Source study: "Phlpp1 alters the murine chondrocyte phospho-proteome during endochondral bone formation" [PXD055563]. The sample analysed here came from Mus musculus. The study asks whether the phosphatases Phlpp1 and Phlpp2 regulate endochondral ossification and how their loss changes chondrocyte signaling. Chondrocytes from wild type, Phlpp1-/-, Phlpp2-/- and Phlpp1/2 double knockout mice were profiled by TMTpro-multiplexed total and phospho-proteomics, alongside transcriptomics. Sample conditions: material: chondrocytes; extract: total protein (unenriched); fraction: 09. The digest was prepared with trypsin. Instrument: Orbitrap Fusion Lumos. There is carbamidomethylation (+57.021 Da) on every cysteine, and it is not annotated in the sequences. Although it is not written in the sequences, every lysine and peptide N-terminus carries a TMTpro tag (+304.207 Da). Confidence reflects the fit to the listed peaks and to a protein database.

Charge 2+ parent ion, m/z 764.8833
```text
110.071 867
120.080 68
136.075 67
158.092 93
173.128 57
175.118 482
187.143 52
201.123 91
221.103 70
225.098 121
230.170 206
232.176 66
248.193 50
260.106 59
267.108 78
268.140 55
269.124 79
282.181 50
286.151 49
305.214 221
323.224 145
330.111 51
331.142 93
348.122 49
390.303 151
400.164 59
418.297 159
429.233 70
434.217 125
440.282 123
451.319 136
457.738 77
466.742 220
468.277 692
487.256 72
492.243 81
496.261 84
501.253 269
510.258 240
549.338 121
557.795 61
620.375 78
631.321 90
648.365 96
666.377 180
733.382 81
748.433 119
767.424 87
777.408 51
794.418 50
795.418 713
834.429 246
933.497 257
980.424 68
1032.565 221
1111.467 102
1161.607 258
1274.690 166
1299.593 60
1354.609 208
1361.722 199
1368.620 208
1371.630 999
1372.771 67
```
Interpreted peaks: 175.118 [y1]; 434.217 [y3]; 980.424 [y8]; 1111.467 [y9]; 418.297 [b1]; 549.338 [b2]; 620.375 [b3]; 748.433 [b4]; 158.092 [y1-NH3]; 286.151 [y2-NH3]; 390.303 [a1]; 305.214 [tag ion]
Best candidate: IMAQMSEMQR
Confidence: very likely
Not ruled out: none found
Modifications: only the fixed ones
Theoretical neutral mass: 1527.7532 Da
Mass error: -0.8 ppm
Bonds covered: 6 of 9
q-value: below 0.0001
Organism: Mus musculus
Stretches of unproven order: M5-E7, M8-Q9